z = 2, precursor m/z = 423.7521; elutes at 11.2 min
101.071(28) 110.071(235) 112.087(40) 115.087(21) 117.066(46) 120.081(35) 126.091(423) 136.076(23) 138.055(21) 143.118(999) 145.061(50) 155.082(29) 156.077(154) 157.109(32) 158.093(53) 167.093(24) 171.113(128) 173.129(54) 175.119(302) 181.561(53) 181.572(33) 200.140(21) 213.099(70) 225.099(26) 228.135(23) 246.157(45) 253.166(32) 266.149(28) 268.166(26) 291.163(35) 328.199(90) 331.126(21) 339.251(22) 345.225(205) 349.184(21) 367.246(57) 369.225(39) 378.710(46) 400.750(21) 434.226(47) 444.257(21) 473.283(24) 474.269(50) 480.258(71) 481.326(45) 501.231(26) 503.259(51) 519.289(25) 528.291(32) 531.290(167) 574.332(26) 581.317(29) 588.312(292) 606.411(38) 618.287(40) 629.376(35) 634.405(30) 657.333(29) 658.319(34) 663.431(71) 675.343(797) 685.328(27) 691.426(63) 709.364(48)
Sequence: not identified
Precursor neutral mass: 845.490 Da

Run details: organism=Saccharomyces cerevisiae. Recorded for this sample: material: cells; medium: medium lacking leucine and uracil. Digestion protease: trypsin. Instrument: Orbitrap Eclipse, HCD.